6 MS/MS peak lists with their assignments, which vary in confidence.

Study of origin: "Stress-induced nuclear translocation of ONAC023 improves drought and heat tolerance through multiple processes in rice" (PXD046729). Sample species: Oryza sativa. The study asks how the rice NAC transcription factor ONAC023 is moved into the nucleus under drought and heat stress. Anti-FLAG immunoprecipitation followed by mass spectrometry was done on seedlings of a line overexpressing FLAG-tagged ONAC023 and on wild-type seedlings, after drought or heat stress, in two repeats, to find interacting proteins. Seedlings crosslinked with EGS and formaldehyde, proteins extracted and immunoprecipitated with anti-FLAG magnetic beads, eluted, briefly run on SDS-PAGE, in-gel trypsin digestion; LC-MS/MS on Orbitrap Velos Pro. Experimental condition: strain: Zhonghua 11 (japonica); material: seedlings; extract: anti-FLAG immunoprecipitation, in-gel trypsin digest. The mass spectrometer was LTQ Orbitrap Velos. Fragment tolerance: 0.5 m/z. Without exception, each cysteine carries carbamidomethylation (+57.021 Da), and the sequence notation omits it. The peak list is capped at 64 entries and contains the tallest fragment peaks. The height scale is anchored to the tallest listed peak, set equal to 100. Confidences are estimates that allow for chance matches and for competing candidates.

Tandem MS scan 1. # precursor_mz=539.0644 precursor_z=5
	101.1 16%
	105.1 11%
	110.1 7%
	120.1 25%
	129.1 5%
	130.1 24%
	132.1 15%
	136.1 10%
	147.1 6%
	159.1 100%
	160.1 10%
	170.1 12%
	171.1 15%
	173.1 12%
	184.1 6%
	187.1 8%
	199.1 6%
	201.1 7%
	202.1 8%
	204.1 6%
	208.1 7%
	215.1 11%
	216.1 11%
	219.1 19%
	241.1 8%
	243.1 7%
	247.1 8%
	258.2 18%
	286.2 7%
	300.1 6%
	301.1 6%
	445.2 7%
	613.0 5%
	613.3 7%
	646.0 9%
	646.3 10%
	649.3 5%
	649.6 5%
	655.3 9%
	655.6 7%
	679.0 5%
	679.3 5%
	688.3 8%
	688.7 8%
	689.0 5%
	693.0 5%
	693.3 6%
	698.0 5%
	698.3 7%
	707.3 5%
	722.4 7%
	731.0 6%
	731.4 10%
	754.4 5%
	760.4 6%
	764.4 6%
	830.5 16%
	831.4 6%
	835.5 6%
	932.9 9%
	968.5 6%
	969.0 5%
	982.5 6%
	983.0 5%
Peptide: unknown
Neutral mass: 2690.286 Da

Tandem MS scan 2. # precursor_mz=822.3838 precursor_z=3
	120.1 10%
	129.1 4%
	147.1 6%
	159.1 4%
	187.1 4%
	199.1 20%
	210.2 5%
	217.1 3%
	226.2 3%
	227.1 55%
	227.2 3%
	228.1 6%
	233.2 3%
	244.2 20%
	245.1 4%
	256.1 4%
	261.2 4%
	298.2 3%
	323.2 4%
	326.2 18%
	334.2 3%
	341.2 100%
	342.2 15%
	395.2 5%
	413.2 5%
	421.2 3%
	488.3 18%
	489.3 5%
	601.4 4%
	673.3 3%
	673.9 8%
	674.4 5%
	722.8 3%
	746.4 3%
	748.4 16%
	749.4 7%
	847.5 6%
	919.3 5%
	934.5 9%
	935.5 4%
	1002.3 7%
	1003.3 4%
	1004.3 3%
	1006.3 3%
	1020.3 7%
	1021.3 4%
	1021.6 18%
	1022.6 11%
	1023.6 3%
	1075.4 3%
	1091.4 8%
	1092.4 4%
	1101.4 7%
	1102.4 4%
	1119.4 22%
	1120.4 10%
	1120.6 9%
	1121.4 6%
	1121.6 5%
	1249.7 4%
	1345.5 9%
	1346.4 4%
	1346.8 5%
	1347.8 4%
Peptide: no confident match
Neutral mass: 2464.130 Da

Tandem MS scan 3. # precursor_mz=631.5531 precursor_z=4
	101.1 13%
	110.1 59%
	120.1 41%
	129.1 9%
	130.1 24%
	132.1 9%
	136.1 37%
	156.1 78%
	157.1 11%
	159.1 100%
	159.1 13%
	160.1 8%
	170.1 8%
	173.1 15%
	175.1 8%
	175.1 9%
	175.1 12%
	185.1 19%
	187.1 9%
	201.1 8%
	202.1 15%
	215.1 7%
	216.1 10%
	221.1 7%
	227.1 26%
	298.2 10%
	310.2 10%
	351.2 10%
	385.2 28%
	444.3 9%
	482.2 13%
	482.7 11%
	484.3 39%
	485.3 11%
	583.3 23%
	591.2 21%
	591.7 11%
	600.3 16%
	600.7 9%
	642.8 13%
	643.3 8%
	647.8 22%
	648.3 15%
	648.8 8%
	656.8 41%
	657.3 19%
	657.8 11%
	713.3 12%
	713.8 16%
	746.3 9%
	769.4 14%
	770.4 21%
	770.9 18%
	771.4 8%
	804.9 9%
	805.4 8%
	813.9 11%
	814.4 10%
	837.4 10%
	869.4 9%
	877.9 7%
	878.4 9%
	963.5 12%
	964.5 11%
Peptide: unidentified
Neutral mass: 2522.183 Da

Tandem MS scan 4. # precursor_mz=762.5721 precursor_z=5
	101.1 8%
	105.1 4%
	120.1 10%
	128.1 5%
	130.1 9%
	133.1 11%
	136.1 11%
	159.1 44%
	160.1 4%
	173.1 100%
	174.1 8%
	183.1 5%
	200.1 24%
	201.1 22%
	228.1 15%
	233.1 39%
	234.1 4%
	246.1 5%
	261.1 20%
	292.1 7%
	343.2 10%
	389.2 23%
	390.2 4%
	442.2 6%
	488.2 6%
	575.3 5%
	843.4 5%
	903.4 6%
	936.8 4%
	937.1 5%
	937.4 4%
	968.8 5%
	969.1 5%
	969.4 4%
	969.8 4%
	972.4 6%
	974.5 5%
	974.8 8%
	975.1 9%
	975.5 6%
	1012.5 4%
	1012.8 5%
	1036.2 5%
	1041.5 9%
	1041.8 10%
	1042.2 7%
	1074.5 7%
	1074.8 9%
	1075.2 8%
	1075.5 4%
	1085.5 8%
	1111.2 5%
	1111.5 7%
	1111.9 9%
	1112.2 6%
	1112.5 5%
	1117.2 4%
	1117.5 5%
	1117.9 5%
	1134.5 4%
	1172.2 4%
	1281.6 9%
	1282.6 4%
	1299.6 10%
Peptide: unknown
Neutral mass: 3807.824 Da

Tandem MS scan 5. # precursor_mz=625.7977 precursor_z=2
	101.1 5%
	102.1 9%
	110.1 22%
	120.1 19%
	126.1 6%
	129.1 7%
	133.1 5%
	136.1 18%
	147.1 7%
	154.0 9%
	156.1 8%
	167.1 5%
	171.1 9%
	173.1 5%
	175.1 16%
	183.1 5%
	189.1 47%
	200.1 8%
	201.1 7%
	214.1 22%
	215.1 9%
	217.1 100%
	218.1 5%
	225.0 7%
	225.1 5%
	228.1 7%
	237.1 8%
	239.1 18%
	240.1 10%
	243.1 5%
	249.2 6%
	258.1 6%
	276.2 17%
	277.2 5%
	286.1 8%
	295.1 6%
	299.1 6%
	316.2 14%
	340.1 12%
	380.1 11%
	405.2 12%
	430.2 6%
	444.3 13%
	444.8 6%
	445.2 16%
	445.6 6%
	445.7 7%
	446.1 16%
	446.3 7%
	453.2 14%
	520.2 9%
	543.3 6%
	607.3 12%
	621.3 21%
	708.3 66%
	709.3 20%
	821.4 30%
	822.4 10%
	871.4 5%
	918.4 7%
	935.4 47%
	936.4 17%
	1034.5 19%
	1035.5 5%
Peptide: not identified
Neutral mass: 1249.581 Da

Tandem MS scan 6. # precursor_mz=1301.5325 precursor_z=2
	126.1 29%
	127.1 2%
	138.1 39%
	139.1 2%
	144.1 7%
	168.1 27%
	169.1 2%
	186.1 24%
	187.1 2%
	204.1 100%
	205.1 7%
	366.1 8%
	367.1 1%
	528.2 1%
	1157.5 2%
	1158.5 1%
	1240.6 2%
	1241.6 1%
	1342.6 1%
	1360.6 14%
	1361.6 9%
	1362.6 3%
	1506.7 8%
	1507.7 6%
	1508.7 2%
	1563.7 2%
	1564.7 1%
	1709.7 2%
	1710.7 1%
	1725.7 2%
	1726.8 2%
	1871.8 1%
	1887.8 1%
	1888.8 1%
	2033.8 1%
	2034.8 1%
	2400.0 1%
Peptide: not identified
Neutral mass: 2601.050 Da